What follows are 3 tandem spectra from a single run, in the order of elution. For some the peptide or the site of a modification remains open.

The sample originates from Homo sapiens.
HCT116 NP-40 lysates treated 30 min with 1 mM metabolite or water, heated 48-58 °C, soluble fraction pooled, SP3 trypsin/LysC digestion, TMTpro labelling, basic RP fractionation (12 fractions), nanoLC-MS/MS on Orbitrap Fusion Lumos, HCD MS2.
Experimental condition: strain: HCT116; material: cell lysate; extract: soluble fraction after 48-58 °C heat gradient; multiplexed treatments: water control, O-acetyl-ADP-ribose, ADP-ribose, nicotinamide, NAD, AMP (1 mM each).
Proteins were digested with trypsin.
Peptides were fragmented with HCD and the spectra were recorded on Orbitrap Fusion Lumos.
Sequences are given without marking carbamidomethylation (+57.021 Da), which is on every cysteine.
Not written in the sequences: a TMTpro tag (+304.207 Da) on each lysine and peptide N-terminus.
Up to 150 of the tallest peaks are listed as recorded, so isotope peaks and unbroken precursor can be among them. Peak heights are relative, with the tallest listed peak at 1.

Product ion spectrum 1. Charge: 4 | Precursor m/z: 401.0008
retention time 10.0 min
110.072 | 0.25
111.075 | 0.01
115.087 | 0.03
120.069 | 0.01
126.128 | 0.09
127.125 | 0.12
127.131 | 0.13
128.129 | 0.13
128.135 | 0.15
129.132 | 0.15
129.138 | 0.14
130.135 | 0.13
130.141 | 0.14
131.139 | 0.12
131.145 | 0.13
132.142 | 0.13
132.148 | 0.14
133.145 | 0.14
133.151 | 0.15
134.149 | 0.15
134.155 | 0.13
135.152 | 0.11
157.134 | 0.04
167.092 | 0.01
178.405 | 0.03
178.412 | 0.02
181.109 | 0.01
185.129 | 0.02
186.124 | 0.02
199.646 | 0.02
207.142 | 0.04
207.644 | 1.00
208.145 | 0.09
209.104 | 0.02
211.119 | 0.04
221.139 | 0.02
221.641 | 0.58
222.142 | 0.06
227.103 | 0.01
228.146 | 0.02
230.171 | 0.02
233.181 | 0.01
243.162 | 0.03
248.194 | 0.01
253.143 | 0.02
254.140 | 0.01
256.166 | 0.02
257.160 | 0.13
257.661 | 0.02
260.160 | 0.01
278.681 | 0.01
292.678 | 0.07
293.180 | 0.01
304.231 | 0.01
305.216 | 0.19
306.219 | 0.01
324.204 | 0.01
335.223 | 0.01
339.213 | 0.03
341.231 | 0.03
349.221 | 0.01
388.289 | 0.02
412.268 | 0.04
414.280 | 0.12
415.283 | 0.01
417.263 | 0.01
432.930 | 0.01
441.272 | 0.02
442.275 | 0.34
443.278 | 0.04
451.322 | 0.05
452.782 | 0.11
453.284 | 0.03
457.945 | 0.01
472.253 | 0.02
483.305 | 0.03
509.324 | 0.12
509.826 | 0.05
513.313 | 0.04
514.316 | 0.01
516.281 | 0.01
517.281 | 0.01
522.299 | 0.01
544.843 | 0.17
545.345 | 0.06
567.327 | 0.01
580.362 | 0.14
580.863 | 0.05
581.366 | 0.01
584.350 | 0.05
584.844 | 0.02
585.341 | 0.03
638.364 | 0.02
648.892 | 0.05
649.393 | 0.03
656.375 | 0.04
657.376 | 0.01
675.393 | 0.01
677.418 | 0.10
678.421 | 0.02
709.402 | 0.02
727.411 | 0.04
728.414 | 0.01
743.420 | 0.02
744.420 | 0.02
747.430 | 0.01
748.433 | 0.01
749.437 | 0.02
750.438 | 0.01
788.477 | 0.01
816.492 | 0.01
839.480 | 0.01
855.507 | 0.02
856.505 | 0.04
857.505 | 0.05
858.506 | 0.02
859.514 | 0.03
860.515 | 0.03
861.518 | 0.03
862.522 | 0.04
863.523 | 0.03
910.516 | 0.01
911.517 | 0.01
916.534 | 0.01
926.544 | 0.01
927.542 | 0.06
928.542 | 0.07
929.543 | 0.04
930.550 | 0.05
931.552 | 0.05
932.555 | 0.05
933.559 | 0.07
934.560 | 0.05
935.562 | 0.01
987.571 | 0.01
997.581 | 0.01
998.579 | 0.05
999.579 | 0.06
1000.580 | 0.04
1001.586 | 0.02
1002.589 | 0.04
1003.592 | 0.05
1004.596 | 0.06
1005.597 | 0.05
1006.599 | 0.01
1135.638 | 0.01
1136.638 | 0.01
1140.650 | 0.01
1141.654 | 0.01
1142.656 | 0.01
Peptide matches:
  HAAIARPEK [99%]
Modifications: only the fixed ones
Elemental formula: C59[13C]14H123N17[15N]4O18
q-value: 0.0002
Cleavage: one end was not made by the enzyme
Order not fixed by the main ion series: none
Fragment matches: immonium H (110.072) | immonium H M+1 (111.075) | reporter (126.128) | reporter (127.125) | reporter (127.131) | reporter (128.129) | reporter (128.135) | reporter (129.132) | reporter (129.138) | reporter (130.135) | reporter (130.141) | reporter (131.139) | reporter (131.145) | reporter (132.142) | reporter (132.148) | reporter (133.145) | reporter (133.151) | reporter (134.149) | reporter (134.155) | reporter (135.152) | int AI-CO (157.134) | int AI (185.129) | b1^2+ (221.641) | b1^2+ M+1 (222.142) | int PE (227.103) | int AR (228.146) | int AAI (256.166) | b2^2+ (257.160) | b2^2+ M+1 (257.661) | b3^2+ (292.678) | b3^2+ M+1 (293.180) | tag ion (305.216) | tag ion M+1 (306.219) | y3^2+ (339.213) | int IAR (341.231) | b4^2+ (349.221) | int AIAR (412.268) | a1 (414.280) | a1 M+1 (415.283) | y4^2+ (417.263) | b1 (442.275) | b1 M+1 (443.278) | y1 (451.322) | y5^2+ (452.782) | y5^2+ M+1 (453.284) | y6^2+ (509.324) | y6^2+ M+1 (509.826) | b2 (513.313) | b2 M+1 (514.316) | y7^2+ (544.843) | y7^2+ M+1 (545.345) | b8-NH3^2+ (567.327) | y2 (580.362) | y2 M+1 (581.366) | b3 (584.350) | y3 (677.418) | y3 M+1 (678.421) | y4-NH3 (816.492) | b7-NH3 (1004.596) | b7-NH3 M+1 (1005.597) | b7-NH3 M+2 (1006.599)

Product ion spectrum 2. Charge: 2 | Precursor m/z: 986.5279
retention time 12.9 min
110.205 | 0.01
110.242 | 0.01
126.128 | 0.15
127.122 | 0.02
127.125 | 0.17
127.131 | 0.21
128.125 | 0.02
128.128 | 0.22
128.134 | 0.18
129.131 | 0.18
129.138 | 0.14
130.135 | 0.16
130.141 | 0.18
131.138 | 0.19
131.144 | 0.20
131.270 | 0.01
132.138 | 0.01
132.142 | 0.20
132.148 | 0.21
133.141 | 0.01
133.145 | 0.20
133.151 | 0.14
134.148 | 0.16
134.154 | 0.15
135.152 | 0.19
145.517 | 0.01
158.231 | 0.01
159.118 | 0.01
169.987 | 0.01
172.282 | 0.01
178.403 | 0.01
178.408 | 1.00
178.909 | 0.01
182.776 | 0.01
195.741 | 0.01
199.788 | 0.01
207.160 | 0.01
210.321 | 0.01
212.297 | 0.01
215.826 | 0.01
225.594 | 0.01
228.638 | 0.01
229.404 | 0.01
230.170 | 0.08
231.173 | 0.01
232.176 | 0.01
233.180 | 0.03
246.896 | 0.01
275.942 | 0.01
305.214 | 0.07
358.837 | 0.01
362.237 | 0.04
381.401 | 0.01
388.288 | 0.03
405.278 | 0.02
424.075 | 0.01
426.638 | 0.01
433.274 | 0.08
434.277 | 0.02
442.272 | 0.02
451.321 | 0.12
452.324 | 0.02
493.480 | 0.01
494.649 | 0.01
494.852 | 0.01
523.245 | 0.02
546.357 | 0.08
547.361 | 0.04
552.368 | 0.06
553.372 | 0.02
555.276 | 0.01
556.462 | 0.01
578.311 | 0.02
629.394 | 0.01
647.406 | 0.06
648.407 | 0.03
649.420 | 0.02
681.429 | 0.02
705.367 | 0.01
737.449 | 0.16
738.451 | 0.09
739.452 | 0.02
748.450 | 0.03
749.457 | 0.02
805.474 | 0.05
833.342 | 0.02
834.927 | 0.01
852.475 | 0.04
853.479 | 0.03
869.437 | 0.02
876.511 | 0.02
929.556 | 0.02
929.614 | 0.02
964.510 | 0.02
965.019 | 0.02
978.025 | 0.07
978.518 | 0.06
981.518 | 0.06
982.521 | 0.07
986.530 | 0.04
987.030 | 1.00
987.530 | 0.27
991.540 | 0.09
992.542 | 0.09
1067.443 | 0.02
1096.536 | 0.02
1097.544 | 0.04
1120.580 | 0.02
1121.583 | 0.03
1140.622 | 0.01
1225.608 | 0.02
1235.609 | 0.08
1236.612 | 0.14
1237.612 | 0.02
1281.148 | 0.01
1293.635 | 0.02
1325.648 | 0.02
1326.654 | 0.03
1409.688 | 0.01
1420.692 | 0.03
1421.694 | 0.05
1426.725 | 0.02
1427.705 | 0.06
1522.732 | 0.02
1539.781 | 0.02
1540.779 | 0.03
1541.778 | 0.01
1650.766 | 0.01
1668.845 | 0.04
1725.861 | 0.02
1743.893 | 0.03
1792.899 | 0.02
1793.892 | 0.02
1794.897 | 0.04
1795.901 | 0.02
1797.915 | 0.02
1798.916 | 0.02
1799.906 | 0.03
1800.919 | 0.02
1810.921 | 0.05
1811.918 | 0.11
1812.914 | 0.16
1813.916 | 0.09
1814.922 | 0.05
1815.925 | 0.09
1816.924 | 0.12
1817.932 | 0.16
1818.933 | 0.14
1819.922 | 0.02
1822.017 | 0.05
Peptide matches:
  GALTTQDEN(+0.98)GQTK [99%]
Modifications: deamidation on N9
Elemental formula: C70[13C]14H140N18[15N]4O31
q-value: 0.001
Order not fixed by the main ion series: G10-Q11
Fragment matches: reporter (126.128) | reporter (127.122) | reporter (127.125) | reporter (127.131) | reporter (128.125) | reporter (128.128) | reporter (128.134) | reporter (129.131) | reporter (129.138) | reporter (130.135) | reporter (130.141) | reporter (131.138) | reporter (131.144) | reporter (132.138) | reporter (132.142) | reporter (132.148) | reporter (133.141) | reporter (133.145) | reporter (133.151) | reporter (134.148) | reporter (134.154) | reporter (135.152) | tag ion (305.214) | b1 (362.237) | a2 (405.278) | b2 (433.274) | b2 M+1 (434.277) | y1 (451.321) | y1 M+1 (452.324) | b3 (546.357) | b3 M+1 (547.361) | y2 (552.368) | y2 M+1 (553.372) | b4-H2O (629.394) | b4 (647.406) | b4 M+1 (648.407) | y4 (737.449) | y4 M+1 (738.451) | y4 M+2 (739.452) | b5 (748.450) | b5 M+1 (749.457) | y5 (852.475) | y5 M+1 (853.479) | b6 (876.511) | y6 (981.518) | y6 M+1 (982.521) | prec^2+ (986.530) | b7 (991.540) | b7 M+1 (992.542) | y7 (1096.536) | b8 (1120.580) | b9 (1235.609) | y9 (1325.648) | y9 M+1 (1326.654) | b11 (1420.692) | y11 (1539.781) | y11 M+1 (1540.779) | y11 M+2 (1541.778)

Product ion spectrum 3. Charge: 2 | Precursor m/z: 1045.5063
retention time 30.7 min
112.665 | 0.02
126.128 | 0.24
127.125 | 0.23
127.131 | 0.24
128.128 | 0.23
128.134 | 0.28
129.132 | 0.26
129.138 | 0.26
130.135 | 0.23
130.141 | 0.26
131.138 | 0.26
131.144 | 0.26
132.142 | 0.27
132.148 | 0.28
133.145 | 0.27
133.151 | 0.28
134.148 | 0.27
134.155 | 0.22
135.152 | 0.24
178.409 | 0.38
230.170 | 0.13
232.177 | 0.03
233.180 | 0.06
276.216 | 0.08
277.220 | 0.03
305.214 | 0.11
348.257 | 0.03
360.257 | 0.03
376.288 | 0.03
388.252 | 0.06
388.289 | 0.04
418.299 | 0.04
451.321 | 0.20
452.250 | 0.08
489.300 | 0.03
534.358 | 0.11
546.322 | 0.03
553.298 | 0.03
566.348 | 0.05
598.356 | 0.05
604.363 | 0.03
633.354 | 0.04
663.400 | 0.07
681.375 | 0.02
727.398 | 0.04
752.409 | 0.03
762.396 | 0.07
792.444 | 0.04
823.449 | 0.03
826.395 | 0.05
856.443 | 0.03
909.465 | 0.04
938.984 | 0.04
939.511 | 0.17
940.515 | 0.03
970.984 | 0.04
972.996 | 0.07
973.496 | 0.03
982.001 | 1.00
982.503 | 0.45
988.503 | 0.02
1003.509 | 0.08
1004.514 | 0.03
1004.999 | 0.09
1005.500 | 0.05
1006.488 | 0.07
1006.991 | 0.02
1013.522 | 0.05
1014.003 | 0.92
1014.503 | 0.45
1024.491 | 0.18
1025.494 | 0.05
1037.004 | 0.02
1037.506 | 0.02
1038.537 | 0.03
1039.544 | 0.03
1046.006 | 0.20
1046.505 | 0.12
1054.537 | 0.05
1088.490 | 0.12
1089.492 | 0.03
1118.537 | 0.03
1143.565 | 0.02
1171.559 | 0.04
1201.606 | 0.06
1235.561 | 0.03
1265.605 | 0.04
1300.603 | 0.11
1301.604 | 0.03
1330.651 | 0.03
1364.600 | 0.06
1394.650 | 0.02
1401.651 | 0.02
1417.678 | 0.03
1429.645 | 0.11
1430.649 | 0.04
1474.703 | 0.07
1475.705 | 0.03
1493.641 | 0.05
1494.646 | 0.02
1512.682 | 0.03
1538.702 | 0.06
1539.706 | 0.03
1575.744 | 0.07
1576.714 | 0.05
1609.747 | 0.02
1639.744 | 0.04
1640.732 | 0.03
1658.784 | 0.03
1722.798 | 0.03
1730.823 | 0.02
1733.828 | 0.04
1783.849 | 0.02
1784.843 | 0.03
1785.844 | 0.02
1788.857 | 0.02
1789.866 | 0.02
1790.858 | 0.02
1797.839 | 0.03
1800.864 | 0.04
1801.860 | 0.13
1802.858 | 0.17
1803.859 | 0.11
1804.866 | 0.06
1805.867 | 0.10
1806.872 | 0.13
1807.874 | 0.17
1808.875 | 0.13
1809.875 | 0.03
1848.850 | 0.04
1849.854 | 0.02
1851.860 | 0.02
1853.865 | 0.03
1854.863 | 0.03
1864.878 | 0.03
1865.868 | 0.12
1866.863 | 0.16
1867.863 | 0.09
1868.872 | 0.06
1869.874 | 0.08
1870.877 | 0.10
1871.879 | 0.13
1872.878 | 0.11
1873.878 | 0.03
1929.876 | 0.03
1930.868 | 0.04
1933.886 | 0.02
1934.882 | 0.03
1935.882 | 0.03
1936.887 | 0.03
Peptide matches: unknown